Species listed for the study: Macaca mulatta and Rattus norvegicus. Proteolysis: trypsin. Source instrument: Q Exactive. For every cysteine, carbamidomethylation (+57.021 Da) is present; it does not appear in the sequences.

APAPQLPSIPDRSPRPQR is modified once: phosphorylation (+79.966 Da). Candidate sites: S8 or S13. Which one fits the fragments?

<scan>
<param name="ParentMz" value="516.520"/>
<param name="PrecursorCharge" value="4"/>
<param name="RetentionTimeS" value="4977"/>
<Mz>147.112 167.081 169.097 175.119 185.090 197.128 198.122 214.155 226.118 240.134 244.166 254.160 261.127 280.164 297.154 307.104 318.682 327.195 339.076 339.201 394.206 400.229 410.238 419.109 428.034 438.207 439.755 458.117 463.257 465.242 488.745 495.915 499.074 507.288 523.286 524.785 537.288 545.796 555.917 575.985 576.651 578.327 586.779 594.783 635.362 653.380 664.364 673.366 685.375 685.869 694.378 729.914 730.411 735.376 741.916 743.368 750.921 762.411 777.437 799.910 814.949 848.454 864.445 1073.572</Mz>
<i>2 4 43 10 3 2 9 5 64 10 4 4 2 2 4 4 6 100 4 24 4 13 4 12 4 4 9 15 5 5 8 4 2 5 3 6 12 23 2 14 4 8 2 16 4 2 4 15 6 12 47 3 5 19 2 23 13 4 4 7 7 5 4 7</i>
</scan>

The site turns out to be S13: APAPQLPSIPDRS(+79.97)PRPQR. Ion(s) y7 2+ at 488.745, y9 2+ at 594.783 and b8 at 762.411: match for S13, no match for S8.

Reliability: 99%
What each peak is: 167.081 -> int. PS-H2O, 169.097 -> b2, 175.119 -> y1, 185.090 -> int. PS, 198.122 -> int. PQ-CO, 226.118 -> int. PQ, 240.134 -> b3, 254.160 -> int. PR, 297.154 -> int. APQ, 318.682 -> y5-NH3 2+, 327.195 -> y5 2+, 339.201 -> int. PQL, 394.206 -> int. PAPQ, 400.229 -> y3, 410.238 -> int. APQL, 439.755 -> y7-H3PO4 2+, 465.242 -> b5, 488.745 -> y7 2+, 495.915 -> y12 3+, 507.288 -> int. PAPQL, 523.286 -> int. PQLPS, 545.796 -> y9-H3PO4 2+, 578.327 -> b6, 594.783 -> y9 2+, 653.380 -> y5, 694.378 -> y12-H3PO4 2+, 743.368 -> y12 2+, 750.921 -> y13-H3PO4 2+, 762.411 -> b8, 799.910 -> y13 2+, 814.949 -> y14-H3PO4 2+